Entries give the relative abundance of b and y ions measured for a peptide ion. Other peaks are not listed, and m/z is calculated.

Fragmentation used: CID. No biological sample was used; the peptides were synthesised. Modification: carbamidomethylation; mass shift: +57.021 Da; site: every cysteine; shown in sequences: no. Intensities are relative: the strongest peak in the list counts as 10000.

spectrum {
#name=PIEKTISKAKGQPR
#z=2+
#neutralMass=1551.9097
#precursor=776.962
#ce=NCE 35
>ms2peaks
272.172; 800 [y2]
340.187; 2000 [b3]
400.230; 600 [y3]
436.259; 400 [y8²⁺]
457.252; 3899 [y4]
468.282; 2100 [b4]
492.801; 300 [y9²⁺]
543.325; 1000 [y10²⁺]
569.329; 1300 [b5]
585.347; 3601 [y5]
607.372; 5801 [y11²⁺]
656.384; 7598 [y6]
671.894; 7402 [y12²⁺]
682.413; 2000 [b6]
689.906; 200 [b13²⁺]
728.436; 3000 [y13²⁺]
769.445; 700 [b7]
784.479; 2300 [y7]
871.511; 9302 [y8]
897.540; 2100 [b8]
968.578; 2000 [b9]
984.595; 6099 [y9]
1085.643; 10000 [y10]
1096.672; 2200 [b10]
1153.694; 700 [b11]
1213.738; 1899 [y11]
1281.753; 2400 [b12]
1342.780; 1000 [y12]
}

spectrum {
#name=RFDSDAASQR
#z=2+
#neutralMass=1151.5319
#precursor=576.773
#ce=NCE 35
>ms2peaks
175.119; 700 [y1]
303.178; 300 [y2]
304.177; 400 [b2]
382.172; 600 [b7²⁺]
390.210; 200 [y3]
419.204; 4199 [b3]
425.688; 200 [b8²⁺]
461.247; 1801 [y4]
489.717; 200 [b9²⁺]
498.723; 400 [y9²⁺]
506.236; 300 [b4]
532.284; 10000 [y5]
621.263; 7300 [b5]
647.311; 300 [y6]
692.300; 800 [b6]
734.343; 4399 [y7]
763.337; 1300 [b7]
849.370; 400 [y8]
850.369; 1300 [b8]
978.428; 1200 [b9]
996.438; 1200 [y9]
}

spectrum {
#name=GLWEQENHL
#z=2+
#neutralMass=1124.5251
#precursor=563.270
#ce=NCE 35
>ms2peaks
269.161; 202 [y2]
357.192; 909 [b3]
383.204; 909 [y3]
478.217; 10000 [y7²⁺]
486.235; 1010 [b4]
497.723; 2122 [b8²⁺]
512.246; 1414 [y4]
534.759; 303 [y8²⁺]
614.293; 606 [b5]
640.305; 1718 [y5]
743.336; 404 [b6]
769.348; 2524 [y6]
857.379; 101 [b7]
955.427; 1111 [y7]
994.438; 202 [b8]
}

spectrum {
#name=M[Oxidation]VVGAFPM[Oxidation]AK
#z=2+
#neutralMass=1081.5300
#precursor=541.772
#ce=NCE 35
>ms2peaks
247.111; 2800 [b2]
346.180; 5298 [b3]
365.185; 100 [y3]
403.201; 300 [b4]
418.720; 400 [y8²⁺]
462.238; 2200 [y4]
474.238; 1200 [b5]
609.307; 2200 [y5]
621.307; 1200 [b6]
680.344; 1200 [y6]
737.365; 10000 [y7]
836.433; 7900 [y8]
865.395; 100 [b8]
935.502; 400 [y9]
936.432; 400 [b9]
}

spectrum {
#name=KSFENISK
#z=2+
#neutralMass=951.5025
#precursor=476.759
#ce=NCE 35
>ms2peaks
147.113; 200 [y1]
216.134; 400 [b2]
231.140; 200 [y4²⁺]
234.145; 1200 [y2]
347.229; 300 [y3]
363.203; 100 [b3]
369.195; 200 [y6²⁺]
403.706; 400 [b7²⁺]
412.711; 300 [y7²⁺]
461.272; 1300 [y4]
492.245; 400 [b4]
590.314; 1000 [y5]
606.288; 100 [b5]
719.372; 1300 [b6]
737.383; 2600 [y6]
806.404; 2300 [b7]
824.415; 10000 [y7]
}

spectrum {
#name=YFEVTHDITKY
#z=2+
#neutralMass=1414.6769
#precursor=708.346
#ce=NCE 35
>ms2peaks
310.176; 1801 [y2]
311.139; 2900 [b2]
411.224; 1600 [y3]
439.224; 300 [y7²⁺]
440.182; 2800 [b3]
488.759; 300 [y8²⁺]
524.308; 1400 [y4]
539.250; 800 [b4]
553.761; 2100 [b9²⁺]
617.809; 3201 [b10²⁺]
626.814; 5000 [y10²⁺]
639.335; 1801 [y5]
640.298; 800 [b5]
776.394; 3000 [y6]
777.357; 1600 [b6]
877.441; 5898 [y7]
892.384; 2700 [b7]
976.510; 3401 [y8]
1005.468; 6099 [b8]
1105.552; 3501 [y9]
1106.515; 10000 [b9]
1234.610; 600 [b10]
1252.621; 200 [y10]
}

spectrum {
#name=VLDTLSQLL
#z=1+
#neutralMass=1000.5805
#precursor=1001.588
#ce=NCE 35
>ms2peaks
429.234; 200 [b4]
460.277; 100 [y4]
542.318; 1000 [b5]
573.361; 100 [y5]
629.350; 400 [b6]
674.408; 200 [y6]
757.409; 3301 [b7]
789.435; 200 [y7]
870.493; 10000 [b8]
}

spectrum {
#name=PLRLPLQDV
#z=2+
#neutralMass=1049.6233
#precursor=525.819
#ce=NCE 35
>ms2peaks
211.144; 200 [b2]
233.113; 500 [y2]
345.737; 300 [b6²⁺]
361.172; 1500 [y3]
367.245; 500 [b3]
409.766; 2400 [b7²⁺]
467.279; 10000 [b8²⁺]
474.256; 200 [y4]
477.293; 100 [y8²⁺]
480.329; 1600 [b4]
571.309; 700 [y5]
577.382; 200 [b5]
684.393; 600 [y6]
690.466; 1500 [b6]
818.525; 1899 [b7]
840.494; 400 [y7]
933.552; 300 [b8]
953.578; 100 [y8]
}

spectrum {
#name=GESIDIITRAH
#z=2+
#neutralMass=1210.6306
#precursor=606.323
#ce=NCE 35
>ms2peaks
187.071; 588 [b2]
227.114; 588 [y2]
274.103; 588 [b3]
299.177; 392 [y5²⁺]
355.719; 588 [y6²⁺]
383.215; 1569 [y3]
387.187; 392 [b4]
413.233; 1372 [y7²⁺]
469.775; 1372 [y8²⁺]
484.263; 5488 [y4]
493.269; 588 [b9²⁺]
502.214; 1569 [b5]
513.291; 5098 [y9²⁺]
528.788; 1765 [b10²⁺]
577.812; 3726 [y10²⁺]
597.347; 10000 [y5]
615.298; 784 [b6]
710.431; 4707 [y6]
728.383; 1177 [b7]
825.458; 5688 [y7]
829.430; 784 [b8]
938.542; 784 [y8]
985.531; 1372 [b9]
1025.574; 392 [y9]
1056.568; 4314 [b10]
}

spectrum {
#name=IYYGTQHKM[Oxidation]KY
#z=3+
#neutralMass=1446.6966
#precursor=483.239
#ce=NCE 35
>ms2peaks
277.155; 1852 [b2]
440.218; 247 [b3]
496.253; 988 [b8²⁺]
504.750; 2098 [y8²⁺]
585.307; 123 [y4]
586.282; 10000 [y9²⁺]
633.819; 370 [b10²⁺]
667.814; 5679 [y10²⁺]
}